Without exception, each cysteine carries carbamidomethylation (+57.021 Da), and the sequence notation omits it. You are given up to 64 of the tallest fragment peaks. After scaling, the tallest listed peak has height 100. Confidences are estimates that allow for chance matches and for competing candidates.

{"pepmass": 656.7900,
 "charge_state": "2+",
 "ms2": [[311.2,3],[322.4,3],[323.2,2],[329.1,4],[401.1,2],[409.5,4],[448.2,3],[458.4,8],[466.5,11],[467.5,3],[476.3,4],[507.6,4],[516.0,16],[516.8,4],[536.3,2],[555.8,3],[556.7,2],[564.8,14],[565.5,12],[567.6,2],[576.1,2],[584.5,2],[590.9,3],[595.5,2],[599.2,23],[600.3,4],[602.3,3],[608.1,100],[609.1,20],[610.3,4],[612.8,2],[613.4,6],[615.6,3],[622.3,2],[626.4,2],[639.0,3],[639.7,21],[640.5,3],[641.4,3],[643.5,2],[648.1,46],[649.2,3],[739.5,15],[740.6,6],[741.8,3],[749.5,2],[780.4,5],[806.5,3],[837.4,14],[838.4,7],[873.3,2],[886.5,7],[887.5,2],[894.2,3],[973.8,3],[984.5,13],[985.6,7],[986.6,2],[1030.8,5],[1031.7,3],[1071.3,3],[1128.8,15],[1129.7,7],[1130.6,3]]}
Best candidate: ALGSFGS[Phospho]FGSFR
Reliability: secure, 98%
Next best: none in contention
Chemical formula: C57H82N15O19P
Theoretical neutral mass: 1311.5649 Da
Bonds covered: 7 of 11
Organism: Arabidopsis thaliana
Neutral mass: 1311.565 Da
Matched peaks: [(322.4, "y2 +FR"), (466.5, "y4 +GS"), (613.4, "y5 +F"), (780.4, "y6 +S[Phospho]"), (837.4, "y7 +G"), (984.5, "y8 +F"), (1128.8, "y10 +GS"), (564.8, "y10++"), (329.1, "b4"), (476.3, "b5 +F"), (739.5, "y7-H3PO4"), (516.0, "y10-H3PO4++"), (311.2, "b4-H2O"), (458.4, "b5-H2O"), (602.3, "b7-H3PO4"), (749.5, "b8-H3PO4"), (806.5, "b9-H3PO4"), (608.1, "prec-H3PO4++"), (648.1, "prec-H2O++"), (467.5, "y4 13C"), (740.6, "y7-H3PO4 13C"), (838.4, "y7 13C"), (985.6, "y8 13C"), (1129.7, "y10 13C")]

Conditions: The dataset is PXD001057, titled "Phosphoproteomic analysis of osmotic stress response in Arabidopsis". Sample origin: Arabidopsis thaliana. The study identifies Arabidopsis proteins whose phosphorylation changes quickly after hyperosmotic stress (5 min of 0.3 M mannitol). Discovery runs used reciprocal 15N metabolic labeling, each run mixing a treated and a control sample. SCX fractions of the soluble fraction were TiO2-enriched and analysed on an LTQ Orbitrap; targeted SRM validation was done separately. Sample details: strain: Columbia-0; genotype: wild type; time: 10 d growth, 5 min treatment; medium: modified Murashige and Skoog liquid medium with 1% sucrose; extract: soluble fraction, phosphopeptides enriched by TiO2; fraction: SCX fraction 5. Spectra were acquired on LTQ Orbitrap. Fragment tolerance: 0.5 m/z.